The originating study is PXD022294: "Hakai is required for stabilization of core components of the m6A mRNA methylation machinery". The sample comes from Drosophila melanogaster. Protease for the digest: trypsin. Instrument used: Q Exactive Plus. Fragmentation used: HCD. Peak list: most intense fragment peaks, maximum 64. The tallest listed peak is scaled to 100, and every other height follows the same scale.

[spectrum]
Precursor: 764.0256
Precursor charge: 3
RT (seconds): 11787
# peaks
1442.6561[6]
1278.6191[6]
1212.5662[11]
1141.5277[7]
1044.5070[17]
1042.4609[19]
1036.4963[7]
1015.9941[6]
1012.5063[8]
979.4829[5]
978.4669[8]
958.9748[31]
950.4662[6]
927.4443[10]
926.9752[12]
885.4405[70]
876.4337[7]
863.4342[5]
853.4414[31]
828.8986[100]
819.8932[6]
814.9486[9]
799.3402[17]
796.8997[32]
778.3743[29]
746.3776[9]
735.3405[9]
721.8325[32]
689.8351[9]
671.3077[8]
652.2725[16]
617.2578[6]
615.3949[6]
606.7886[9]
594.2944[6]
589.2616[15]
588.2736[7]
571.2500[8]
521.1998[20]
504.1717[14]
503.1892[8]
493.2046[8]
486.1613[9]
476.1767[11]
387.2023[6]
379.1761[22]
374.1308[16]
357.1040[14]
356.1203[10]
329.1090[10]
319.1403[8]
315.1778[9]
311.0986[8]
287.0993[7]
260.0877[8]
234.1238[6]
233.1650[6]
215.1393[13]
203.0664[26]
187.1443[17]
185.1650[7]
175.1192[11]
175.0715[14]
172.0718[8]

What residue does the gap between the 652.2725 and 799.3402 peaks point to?
Peak-to-peak difference 147.0677; matches phenylalanine (F), residue mass 147.0684.

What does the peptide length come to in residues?
Residue count: 21.

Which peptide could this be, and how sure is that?
SDGNFLTLTEAVDKFSADGM(+15.99)R (very high)

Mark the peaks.
- 172.0718: internal GN
- 175.0715: a2
- 175.1192: y1
- 187.1443: internal LT-CO
- 203.0664: b2
- 215.1393: internal LT
- 260.0877: b3
- 287.0993: internal DGN
- 315.1778: y3-CH4SO
- 319.1403: internal GNF
- 356.1203: b4-H2O
- 357.1040: b4-NH3
- 374.1308: b4
- 379.1761: y3
- 493.2046: a5
- 503.1892: b5-H2O
- 504.1717: b5-NH3
- 521.1998: b5
- 588.2736: y6-CH4SO
- 606.7886: y11(2+)
- 617.2578: b6-NH3
- 652.2725: y6
- 671.3077: y12(2+)
- 689.8351: y13-CH4SO(2+)
- 721.8325: y13(2+)
- 735.3405: y7-CH4SO
- 746.3776: y14-CH4SO(2+)
- 778.3743: y14(2+)
- 796.8997: y15-CH4SO(2+)
- 799.3402: y7
- 828.8986: y15(2+)
- 853.4414: y16-CH4SO(2+)
- 863.4342: y8-CH4SO
- 876.4337: y16-H2O(2+)
- 885.4405: y16(2+)
- 926.9752: y17-CH4SO(2+)
- 950.4662: y17-NH3(2+)
- 958.9748: y17(2+)
- 978.4669: y9-CH4SO
- 1012.5063: y19-CH4SO(2+)
- 1015.9941: y18(2+)
- 1042.4609: y9
- 1044.5070: y19(2+)
- 1141.5277: y10
- 1212.5662: y11
- 1442.6561: y13

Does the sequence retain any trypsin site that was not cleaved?
It contains 1, located after K14.

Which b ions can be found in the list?
b2, b3, b4 and b5.